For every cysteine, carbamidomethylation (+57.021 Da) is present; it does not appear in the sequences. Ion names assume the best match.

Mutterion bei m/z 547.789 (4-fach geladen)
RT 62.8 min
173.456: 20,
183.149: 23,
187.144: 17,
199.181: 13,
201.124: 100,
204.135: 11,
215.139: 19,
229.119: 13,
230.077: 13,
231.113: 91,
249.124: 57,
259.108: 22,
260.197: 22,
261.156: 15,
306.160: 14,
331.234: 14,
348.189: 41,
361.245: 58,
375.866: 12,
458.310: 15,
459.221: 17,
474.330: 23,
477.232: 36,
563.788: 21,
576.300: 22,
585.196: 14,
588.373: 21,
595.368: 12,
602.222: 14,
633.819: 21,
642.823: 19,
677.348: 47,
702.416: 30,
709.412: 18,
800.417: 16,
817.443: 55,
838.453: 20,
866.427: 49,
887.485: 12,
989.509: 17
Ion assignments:
204.14,y2 +GK
261.16,y3 +G
348.19,y4 +S
477.23,y5 +E
576.30,y6 +V
677.35,y7 +T
887.49,y9 +PI
459.22,y5-H2O
989.51,b9-NH3
563.79,b10-NH3++
642.82,b12-NH3++
Possible identities:
* QGTLEIHQVHASPITVESGGK, 90%
Elemental formula: C94H154N28O32; Intensity explained: 24%; Protein's organism: Fusobacterium nucleatum; Measured neutral mass: 2187.127 Da

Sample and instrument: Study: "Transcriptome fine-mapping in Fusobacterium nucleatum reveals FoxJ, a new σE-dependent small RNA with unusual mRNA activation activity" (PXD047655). The sample was taken from Fusobacterium nucleatum subsp. nucleatum ATCC 23726. The sample: strain: ATCC 23726; material: cells; genome: NZ_CP028109.1. The digesting enzyme was trypsin. Instrument: Orbitrap Fusion, HCD.